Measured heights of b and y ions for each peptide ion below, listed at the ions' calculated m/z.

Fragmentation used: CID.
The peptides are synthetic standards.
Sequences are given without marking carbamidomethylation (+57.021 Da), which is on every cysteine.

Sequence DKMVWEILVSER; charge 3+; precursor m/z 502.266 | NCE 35
175.1190	121	y1
188.0885	10	b3++
196.1004	8	y3++
244.1292	58	b2
245.6346	85	y4++
302.1767	146	y5++
304.1616	111	y2
330.6623	33	b5++
358.7187	117	y6++
375.1697	47	b3
391.1936	482	y3
395.1836	96	b6++
423.2400	48	y7++
451.7257	300	b7++
474.2381	355	b4
490.2620	999	y4
508.2677	393	b8++
516.2797	89	y8++
557.8019	566	b9++
601.3179	227	b10++
603.3461	375	y5
631.3341	145	y10++
660.3174	116	b5
665.8392	31	b11++
695.3816	19	y11++
716.4301	76	y6
789.3600	161	b6
845.4727	8	y7
902.4440	269	b7
1015.5281	79	b8
1031.5520	1	y8
1114.5966	1	b9

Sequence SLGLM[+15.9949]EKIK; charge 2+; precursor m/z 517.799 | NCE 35
147.1128	13	y1
201.1234	133	b2
258.1448	158	b3
259.1708	18	y4++
260.1969	76	y2
332.6885	44	y5++
371.2289	64	b4
388.2046	124	b7++
388.2918	124	y3
389.2306	70	y6++
417.7413	999	y7++
444.7466	8	b8++
474.2834	188	y8++
517.3344	1	y4
518.2643	4	b5
647.3069	54	b6
664.3698	282	y5
775.4019	69	b7
777.4539	73	y6
834.4753	745	y7
888.4859	221	b8
947.5594	2	y8

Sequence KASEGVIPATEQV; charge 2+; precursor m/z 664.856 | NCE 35
200.1394	1	b2
246.1448	21	y2
287.1714	4	b3
343.1976	1	b7++
375.1874	8	y3
391.7240	1	b8++
416.2140	14	b4
427.2425	1	b9++
473.2354	3	b5
476.2351	22	y4
477.7664	8	b10++
542.2877	22	b11++
547.2722	9	y5
572.3038	172	b6
606.3170	207	b12++
644.3250	859	y6
685.3879	999	b7
757.4091	155	y7
782.4407	13	b8
853.4778	66	b9
856.4775	2	y8
913.4989	13	y9
954.5255	56	b10
1042.5415	6	y10
1083.5681	94	b11
1129.5735	5	y11
1200.6107	1	y12
1211.6266	3	b12

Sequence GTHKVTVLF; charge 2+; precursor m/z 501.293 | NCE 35
159.0764	4	b2
166.0863	249	y1
262.1530	12	b5++
279.1703	302	y2
296.1353	44	b3
362.2110	44	b7++
378.2387	30	y3
418.7531	999	b8++
422.2580	298	y7++
424.2303	74	b4
479.2864	70	y4
523.2987	51	b5
578.3548	9	y5
624.3464	57	b6
706.4498	145	y6
723.4148	506	b7
836.4988	208	b8
843.5087	30	y7

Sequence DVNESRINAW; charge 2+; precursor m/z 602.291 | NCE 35
205.0972	369	y1
215.1026	57	b2
276.1343	279	y2
329.1456	51	b3
330.1848	6	y5++
351.1643	1	b6++
390.1772	162	y3
407.7063	2	b7++
438.2221	4	y7++
458.1881	146	b4
464.7278	25	b8++
495.2436	484	y8++
500.2463	473	b9++
503.2613	159	y4
545.2202	89	b5
659.3624	89	y5
701.3213	300	b6
746.3944	291	y6
814.4053	421	b7
875.4370	106	y7
928.4483	441	b8
989.4799	228	y8
999.4854	999	b9
1088.5483	1	y9

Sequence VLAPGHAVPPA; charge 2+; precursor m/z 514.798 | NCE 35
187.1077	126	y2
213.1598	48	b2
284.1605	852	y3
284.1969	852	b3
288.1686	72	b6++
296.1661	7	y6++
373.2032	24	y8++
373.2214	24	b8++
381.2496	12	b4
383.2289	32	y4
408.7218	90	y9++
438.2711	12	b5
454.2660	15	y5
465.2638	40	y10++
470.2742	404	b10++
575.3300	13	b6
591.3250	4	y6
646.3671	10	b7
648.3464	5	y7
745.3992	999	y8
745.4355	999	b8
816.4363	63	y9
842.4883	41	b9
929.5203	6	y10
939.5411	12	b10

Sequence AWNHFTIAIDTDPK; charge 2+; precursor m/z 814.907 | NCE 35
244.1656	199	y2
258.1237	13	b2
359.1925	32	y3
372.1666	22	b3
380.1978	3	y7++
460.2402	124	y4
471.2350	16	b8++
487.2637	5	y9++
509.2256	61	b4
575.2672	95	y5
585.2905	4	b10++
629.3273	125	y11++
656.2939	139	b5
686.3488	201	y12++
688.3512	72	y6
693.3279	13	b12++
757.3416	75	b6
759.3883	166	y7
779.3884	44	y13++
870.4257	137	b7
872.4724	75	y8
941.4628	108	b8
973.5201	317	y9
1054.5469	160	b9
1120.5885	271	y10
1169.5739	216	b10
1257.6473	102	y11
1270.6215	32	b11
1371.6903	16	y12
1385.6484	999	b12
1482.7012	6	b13

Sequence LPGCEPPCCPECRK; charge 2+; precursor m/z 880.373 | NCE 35
268.1656	5	b3
303.2139	9	y2
428.1962	49	b4
463.2446	87	y3
505.2043	10	y7++
553.7307	19	y8++
557.2388	309	b5
592.2872	9	y4
602.2570	419	y9++
654.2916	12	b6
689.3399	160	y5
746.7936	102	y11++
751.3444	21	b7
775.3044	610	y12++
807.3200	103	b13++
823.8307	478	y13++
849.3705	99	y6
911.3750	32	b8
1009.4012	22	y7
1071.4056	95	b9
1106.4540	102	y8
1168.4584	6	b10
1203.5067	999	y9
1297.5010	68	b11
1332.5493	60	y10
1457.5316	12	b12
1492.5800	9	y11
1549.6014	41	y12
1613.6328	2	b13
1646.6542	1	y13

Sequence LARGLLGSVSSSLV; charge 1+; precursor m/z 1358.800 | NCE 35
398.2510	17	b4
492.2664	42	y5
511.3351	36	b5
624.4191	110	b6
678.3668	35	y7
681.4406	122	b7
735.3883	63	y8
768.4727	16	b8
848.4724	30	y9
867.5411	166	b9
954.5731	202	b10
1018.5779	29	y11
1041.6051	193	b11
1128.6372	541	b12
1174.6790	560	y12
1241.7212	999	b13
1245.7162	209	y13

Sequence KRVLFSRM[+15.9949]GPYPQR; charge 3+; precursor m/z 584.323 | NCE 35
175.1190	6	y1
200.6188	1	y3++
249.1815	1	b4++
282.1505	1	y4++
285.2033	2	b2
303.1775	1	y2
359.1876	3	y6++
366.2318	3	b6++
384.2718	1	b3
400.2303	6	y3
432.7053	2	y7++
444.2823	11	b7++
497.3558	5	b4
510.7558	1	y8++
546.3108	10	b9++
554.2719	12	y9++
563.2936	999	y4
644.4243	12	b5
660.3464	7	y5
676.3688	15	b11++
684.3481	7	y11++
717.3679	9	y6
724.8952	4	b12++
731.4563	3	b6
733.8823	13	y12++
788.9245	14	b13++
811.9329	41	y13++
864.4033	5	y7
887.5574	1	b7
1020.5043	1	y8
1034.5928	1	b8
1107.5364	1	y9
1448.7831	1	b12

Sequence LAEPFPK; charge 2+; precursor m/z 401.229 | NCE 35
147.1128	9	y1
185.1284	521	b2
244.1656	68	y2
244.6470	7	y4++
309.1683	21	y5++
314.1711	239	b3
391.2340	32	y3
411.2238	2	b4
488.2867	619	y4
558.2922	31	b5
617.3293	999	y5
655.3450	12	b6
688.3665	280	y6

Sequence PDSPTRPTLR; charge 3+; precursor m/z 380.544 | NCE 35
175.1190	12	y1
195.1290	7	y3++
213.0870	121	b2
243.6554	3	y4++
288.2030	4	y2
300.1190	47	b3
321.7059	2	y5++
327.6639	36	b6++
372.2298	25	y6++
389.2507	4	y3
397.1718	5	b4
420.7561	232	y7++
464.2722	999	y8++
483.2562	11	b9++
486.3035	41	y4
521.7856	566	y9++
654.3206	1	b6
743.4523	1	y6

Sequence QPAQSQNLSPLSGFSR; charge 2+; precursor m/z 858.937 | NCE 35
262.1510	7	y2
297.1557	6	b3
409.2194	8	y3
425.2143	4	b4
466.2408	30	y4
512.2463	5	b5
539.2880	2	y10++
553.2729	46	y5
603.3173	1	y11++
640.3049	4	b6
646.8333	2	y12++
666.3569	4	y6
710.8626	10	y13++
746.3812	14	y14++
754.3478	2	b7
763.4097	219	y7
794.9075	8	y15++
850.4418	999	y8
867.4319	2	b8
954.4639	10	b9
963.5258	32	y9
1051.5167	1	b10
1077.5687	48	y10
1164.6007	3	b11
1205.6273	18	y11
1251.6328	2	b12
1292.6593	33	y12
1308.6543	1	b13
1420.7179	6	y13
1455.7227	2	b14
1491.7550	12	y14
1542.7546	1	b15
1588.8077	1	y15

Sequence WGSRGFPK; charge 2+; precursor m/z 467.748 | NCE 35
147.1128	21	y1
244.1080	303	b2
244.1242	303	b4++
244.1656	303	y2
272.6350	3	b5++
331.1401	32	b3
346.1692	81	b6++
346.1979	81	y6++
374.7086	79	y7++
391.2340	10	y3
394.6956	175	b7++
448.2554	43	y4
487.2412	30	b4
544.2626	43	b5
604.3566	7	y5
691.3311	999	b6
691.3886	999	y6
748.4100	180	y7
788.3839	44	b7